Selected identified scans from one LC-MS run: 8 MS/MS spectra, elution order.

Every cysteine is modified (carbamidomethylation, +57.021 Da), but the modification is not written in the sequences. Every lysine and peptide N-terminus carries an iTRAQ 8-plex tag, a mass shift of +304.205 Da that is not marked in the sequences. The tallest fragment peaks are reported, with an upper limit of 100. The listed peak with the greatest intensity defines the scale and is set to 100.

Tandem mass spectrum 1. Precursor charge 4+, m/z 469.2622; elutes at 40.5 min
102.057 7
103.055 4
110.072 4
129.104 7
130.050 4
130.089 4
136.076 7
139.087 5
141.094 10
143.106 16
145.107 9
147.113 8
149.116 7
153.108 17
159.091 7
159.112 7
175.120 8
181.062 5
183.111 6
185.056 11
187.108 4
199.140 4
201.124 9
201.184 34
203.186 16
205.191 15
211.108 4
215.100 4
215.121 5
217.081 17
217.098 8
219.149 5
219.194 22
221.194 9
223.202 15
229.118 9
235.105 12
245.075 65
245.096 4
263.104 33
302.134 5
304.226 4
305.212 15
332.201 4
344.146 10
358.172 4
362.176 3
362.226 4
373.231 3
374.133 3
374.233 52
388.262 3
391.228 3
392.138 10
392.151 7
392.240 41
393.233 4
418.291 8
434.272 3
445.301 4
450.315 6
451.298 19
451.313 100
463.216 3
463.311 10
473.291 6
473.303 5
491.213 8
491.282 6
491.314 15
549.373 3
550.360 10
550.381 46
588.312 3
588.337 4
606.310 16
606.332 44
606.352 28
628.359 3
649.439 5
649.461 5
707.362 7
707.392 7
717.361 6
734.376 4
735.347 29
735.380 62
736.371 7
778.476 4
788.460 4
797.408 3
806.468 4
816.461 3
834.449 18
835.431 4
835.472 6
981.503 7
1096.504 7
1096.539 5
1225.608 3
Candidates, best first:
- SVDEVFDEVVK, very strong
Monoisotopic mass: 1873.0294 Da; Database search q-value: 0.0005
Identified fragments: y1 (451.313), y2 (550.381), y3 (649.461), b1 (392.240), b2 (491.314), b3 (606.332), b4 (735.380), b5 (834.449), b6 (981.503), b7 (1096.539), b8 (1225.608), b2-H2O (473.303), b3-H2O (588.337), b4-H2O (717.361), a2 (463.311), int(VDE) (344.146), int(DEVF) (491.213), intact tag (305.212)

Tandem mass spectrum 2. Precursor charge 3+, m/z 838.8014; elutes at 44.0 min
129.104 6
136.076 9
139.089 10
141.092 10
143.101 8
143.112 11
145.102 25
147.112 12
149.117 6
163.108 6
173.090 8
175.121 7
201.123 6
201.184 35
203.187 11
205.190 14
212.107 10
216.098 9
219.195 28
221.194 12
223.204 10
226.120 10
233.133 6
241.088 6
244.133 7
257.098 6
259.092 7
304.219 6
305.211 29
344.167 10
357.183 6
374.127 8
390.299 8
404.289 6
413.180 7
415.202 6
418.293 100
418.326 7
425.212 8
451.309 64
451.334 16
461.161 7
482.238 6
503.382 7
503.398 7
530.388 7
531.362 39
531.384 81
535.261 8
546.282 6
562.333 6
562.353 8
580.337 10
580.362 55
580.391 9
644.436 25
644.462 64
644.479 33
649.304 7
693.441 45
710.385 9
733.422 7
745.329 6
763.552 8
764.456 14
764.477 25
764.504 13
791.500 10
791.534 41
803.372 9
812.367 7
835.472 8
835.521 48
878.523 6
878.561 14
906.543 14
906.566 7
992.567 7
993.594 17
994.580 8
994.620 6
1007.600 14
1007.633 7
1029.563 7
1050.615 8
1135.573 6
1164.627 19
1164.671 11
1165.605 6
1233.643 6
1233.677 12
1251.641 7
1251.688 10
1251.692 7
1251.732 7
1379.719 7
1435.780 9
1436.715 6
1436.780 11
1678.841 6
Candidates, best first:
- LLLFSDGNSQGATAAAIEK, very strong
Monoisotopic mass: 2513.3951 Da; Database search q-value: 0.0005
Identified fragments: y1 (451.309), y2 (580.362), y3 (693.441), y4 (764.477), y5 (835.521), y6 (906.566), y7 (1007.600), b1 (418.293), b2 (531.384), b3 (644.462), b4 (791.534), b5 (878.561), b6 (993.594), b7 (1050.615), b8 (1164.671), b9 (1251.688), b11 (1436.780), y2-H2O (562.353), b9-H2O (1233.677), a1 (390.299), a2 (503.382), int(AT) (173.090), int(SQ) (216.098), intact tag (305.211)

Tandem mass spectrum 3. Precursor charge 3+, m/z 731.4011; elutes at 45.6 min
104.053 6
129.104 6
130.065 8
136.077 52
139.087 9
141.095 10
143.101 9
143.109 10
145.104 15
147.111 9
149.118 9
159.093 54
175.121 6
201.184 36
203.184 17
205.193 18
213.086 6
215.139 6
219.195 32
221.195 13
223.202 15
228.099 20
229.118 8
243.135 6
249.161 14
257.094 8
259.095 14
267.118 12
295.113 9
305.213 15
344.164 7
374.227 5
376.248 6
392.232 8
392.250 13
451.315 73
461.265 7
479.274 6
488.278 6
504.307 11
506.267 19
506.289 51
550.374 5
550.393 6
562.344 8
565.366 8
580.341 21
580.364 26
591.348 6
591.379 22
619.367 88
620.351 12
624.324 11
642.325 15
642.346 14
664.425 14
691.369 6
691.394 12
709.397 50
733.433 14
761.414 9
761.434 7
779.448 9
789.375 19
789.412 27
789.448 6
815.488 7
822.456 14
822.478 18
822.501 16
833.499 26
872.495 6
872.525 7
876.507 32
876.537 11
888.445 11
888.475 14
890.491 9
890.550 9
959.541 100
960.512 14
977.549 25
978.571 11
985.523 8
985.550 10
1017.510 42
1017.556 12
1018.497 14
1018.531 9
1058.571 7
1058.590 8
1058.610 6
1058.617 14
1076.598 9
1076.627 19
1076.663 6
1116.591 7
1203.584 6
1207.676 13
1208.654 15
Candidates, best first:
- SNLITGSVMYIEEK, very strong
Monoisotopic mass: 2191.2020 Da; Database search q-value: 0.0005
Identified fragments: y1 (451.315), y2 (580.364), y3 (709.397), y4 (822.478), y5 (985.550), y6 (1116.591), b1 (392.250), b2 (506.289), b3 (619.367), b5 (833.499), b7 (977.549), b8 (1076.627), b9 (1207.676), y2-H2O (562.344), y3-H2O (691.394), b2-H2O (488.278), b5-H2O (815.488), b6-H2O (872.525), b7-H2O (959.541), b7-NH3 (960.512), b8-H2O (1058.617), a3 (591.379), int(IT) (215.139), int(IE) (243.135), int(EE) (259.095), int(MY-CO) (267.118), int(MY) (295.113), immonium M (104.053), immonium Y (136.077), intact tag (305.213)

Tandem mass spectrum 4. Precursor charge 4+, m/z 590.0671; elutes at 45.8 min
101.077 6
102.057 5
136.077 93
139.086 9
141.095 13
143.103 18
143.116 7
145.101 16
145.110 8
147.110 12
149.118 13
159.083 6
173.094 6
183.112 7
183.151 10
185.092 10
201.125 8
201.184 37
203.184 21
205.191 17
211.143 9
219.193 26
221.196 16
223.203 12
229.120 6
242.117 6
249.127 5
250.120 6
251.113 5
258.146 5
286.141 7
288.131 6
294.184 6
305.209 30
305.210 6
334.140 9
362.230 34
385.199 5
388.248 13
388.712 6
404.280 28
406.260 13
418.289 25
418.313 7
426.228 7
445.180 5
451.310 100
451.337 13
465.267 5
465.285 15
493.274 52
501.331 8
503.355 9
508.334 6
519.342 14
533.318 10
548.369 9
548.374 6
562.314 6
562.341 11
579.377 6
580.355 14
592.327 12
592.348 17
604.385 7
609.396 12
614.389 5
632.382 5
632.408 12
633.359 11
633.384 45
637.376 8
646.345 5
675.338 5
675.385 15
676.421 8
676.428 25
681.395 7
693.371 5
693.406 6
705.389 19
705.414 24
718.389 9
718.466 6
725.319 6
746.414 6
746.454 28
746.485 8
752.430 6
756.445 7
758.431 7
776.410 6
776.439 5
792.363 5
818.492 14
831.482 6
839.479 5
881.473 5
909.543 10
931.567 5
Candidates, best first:
- GMVTTASTYLFEATEK, strong
Monoisotopic mass: 2356.2446 Da; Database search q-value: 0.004
Identified fragments: y1 (451.310), y2 (580.355), y3 (681.395), y4 (752.430), y5 (881.473), b1 (362.230), b2 (493.274), b3 (592.348), b4 (693.371), y2-H2O (562.341), y7-H2O++ (562.314), b4-H2O (675.385), b5-H2O (776.439), a2 (465.285), immonium Y (136.077), intact tag (305.209)

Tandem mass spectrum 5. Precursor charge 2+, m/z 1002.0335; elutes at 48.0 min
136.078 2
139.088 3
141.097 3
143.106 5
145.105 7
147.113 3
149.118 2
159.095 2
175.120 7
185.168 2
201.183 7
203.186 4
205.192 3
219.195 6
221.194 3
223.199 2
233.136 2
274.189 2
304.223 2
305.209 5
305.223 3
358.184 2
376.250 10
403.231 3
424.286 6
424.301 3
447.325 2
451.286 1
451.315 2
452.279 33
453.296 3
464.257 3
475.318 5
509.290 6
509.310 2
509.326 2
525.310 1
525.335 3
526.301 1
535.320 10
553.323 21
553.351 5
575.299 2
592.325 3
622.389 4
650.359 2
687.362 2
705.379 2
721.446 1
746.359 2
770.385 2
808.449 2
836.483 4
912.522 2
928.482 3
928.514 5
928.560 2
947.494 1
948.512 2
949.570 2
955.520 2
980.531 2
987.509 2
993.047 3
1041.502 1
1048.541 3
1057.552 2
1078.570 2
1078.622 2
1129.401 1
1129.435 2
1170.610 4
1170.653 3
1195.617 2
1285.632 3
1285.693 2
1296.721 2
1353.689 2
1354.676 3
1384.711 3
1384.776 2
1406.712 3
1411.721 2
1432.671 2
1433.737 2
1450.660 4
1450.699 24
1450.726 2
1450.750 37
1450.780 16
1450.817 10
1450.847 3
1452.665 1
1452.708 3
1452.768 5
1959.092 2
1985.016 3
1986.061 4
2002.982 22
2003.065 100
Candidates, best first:
- FTPGTFTNQIQAAFR, very strong
Monoisotopic mass: 2002.0579 Da; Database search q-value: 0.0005
Identified fragments: y1 (175.120), y4 (464.257), y5 (592.325), y8 (947.494), y9 (1048.541), y10 (1195.617), y12 (1353.689), y13 (1450.750), b1 (452.279), b2 (553.323), b5 (808.449), b6 (955.520), b8 (1170.610), y5-NH3 (575.299), y13-NH3 (1433.737), b2-H2O (535.320), a1 (424.286), a2 (525.335), a3 (622.389), parent-H2O++ (993.047), parent (2003.065)

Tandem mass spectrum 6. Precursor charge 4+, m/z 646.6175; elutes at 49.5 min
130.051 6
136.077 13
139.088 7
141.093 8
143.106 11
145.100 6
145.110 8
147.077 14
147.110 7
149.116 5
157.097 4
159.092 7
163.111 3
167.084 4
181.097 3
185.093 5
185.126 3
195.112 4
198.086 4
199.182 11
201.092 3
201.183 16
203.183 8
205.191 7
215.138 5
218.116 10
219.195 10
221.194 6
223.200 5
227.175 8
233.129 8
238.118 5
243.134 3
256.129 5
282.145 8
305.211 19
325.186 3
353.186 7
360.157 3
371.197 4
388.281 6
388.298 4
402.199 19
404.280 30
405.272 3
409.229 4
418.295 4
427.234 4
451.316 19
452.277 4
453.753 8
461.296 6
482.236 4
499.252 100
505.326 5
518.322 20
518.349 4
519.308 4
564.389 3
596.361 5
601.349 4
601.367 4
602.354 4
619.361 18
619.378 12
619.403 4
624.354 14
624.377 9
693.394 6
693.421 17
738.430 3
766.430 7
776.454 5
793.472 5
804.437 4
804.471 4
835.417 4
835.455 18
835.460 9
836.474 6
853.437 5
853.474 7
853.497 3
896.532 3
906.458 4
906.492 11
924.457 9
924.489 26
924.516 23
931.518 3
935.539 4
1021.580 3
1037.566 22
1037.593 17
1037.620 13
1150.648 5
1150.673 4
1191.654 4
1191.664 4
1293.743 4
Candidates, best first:
- VNTFSALLLEPYKPPSAQ, very strong
Monoisotopic mass: 2582.4569 Da; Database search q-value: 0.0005
Identified fragments: y1 (147.077), y2 (218.116), y4 (402.199), y5 (499.252), y8 (1191.664), b1 (404.280), b2 (518.322), b3 (619.378), b4 (766.430), b5 (853.474), b6 (924.516), b7 (1037.593), b8 (1150.673), y1-NH3 (130.051), b3-H2O (601.367), b3-NH3 (602.354), b5-H2O (835.460), b6-H2O (906.492), int(PSA-H2O) (238.118), int(PSA) (256.129), int(PPS) (282.145), int(PYK) (693.421), immonium Y (136.077), intact tag (305.211)

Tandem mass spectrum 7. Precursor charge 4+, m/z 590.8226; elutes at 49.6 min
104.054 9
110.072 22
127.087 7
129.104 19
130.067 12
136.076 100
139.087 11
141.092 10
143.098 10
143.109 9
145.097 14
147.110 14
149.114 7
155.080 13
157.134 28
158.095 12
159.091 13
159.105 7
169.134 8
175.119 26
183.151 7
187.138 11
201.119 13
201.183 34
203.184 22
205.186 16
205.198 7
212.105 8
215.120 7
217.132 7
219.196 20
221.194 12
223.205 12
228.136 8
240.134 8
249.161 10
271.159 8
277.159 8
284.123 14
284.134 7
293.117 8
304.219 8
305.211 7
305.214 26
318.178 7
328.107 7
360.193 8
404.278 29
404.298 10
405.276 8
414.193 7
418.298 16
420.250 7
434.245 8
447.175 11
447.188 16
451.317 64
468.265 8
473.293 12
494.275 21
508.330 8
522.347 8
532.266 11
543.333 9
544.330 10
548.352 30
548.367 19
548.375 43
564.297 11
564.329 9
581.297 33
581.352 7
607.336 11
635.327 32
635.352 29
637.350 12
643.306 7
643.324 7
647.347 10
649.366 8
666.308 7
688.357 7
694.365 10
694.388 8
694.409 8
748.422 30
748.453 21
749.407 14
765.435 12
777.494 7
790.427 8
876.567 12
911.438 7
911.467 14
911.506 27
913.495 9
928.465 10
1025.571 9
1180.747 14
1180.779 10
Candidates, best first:
- VCALYIMAGTVDDVPK, strong
Monoisotopic mass: 2359.2741 Da; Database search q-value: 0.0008
Identified fragments: y1 (451.317), y2 (548.367), b1 (404.278), b3 (635.352), b4 (748.422), b5 (911.506), immonium M (104.054), immonium Y (136.076), intact tag (305.211)

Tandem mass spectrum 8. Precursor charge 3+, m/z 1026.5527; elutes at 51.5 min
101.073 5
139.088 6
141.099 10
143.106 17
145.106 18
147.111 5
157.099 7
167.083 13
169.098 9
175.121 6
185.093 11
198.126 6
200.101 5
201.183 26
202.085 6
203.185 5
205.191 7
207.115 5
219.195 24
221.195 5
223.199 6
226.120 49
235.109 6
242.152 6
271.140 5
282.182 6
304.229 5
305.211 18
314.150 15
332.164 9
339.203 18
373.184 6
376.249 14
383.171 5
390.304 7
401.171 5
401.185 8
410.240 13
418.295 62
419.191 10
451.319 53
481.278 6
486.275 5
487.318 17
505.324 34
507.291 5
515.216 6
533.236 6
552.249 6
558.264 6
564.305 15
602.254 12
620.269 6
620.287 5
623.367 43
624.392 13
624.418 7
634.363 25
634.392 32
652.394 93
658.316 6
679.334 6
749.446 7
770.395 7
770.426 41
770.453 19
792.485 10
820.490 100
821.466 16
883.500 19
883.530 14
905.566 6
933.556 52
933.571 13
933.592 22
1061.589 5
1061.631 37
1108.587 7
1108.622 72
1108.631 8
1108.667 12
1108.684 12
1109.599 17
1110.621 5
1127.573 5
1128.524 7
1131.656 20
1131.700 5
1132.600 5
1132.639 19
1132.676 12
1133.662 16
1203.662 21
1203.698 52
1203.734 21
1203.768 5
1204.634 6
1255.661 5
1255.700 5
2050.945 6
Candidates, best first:
- ISFPAIQAAPSFSNSFPQIFGDK, very strong
Monoisotopic mass: 3076.6483 Da; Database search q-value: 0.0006
Identified fragments: y1 (451.319), y3 (623.367), y4 (770.426), y5 (883.530), y7 (1108.631), y8 (1255.700), b1 (418.295), b2 (505.324), b3 (652.394), b4 (749.446), b5 (820.490), b6 (933.571), b7 (1061.631), b8 (1132.676), b9 (1203.698), y20-H2O++ (1204.634), b2-H2O (487.318), b3-H2O (634.392), a1 (390.304), a3 (624.392), int(PS-CO) (157.099), int(PS-H2O) (167.083), int(PA) (169.098), int(PS) (185.093), int(PQ-CO) (198.126), int(QA) (200.101), int(PQ) (226.120), int(SF) (235.109), int(IQ) (242.152), int(QAA) (271.140), int(PAI) (282.182), int(PQI) (339.203), int(PAIQ) (410.240), int(PSFS) (419.191), int(PAIQA) (481.278), int(PSFSN) (533.236), int(PSFSNS) (620.269), int(PQIFGD) (658.316), intact tag (305.211)

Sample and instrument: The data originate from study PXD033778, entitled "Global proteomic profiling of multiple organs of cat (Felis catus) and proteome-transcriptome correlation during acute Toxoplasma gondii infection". Sample source (organism): Felis catus. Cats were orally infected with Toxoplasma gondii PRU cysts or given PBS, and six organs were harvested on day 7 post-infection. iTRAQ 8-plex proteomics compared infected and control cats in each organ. Sample details: time: 7 days post-infection. The sample was digested using trypsin. Mass spectrometer: TripleTOF 5600.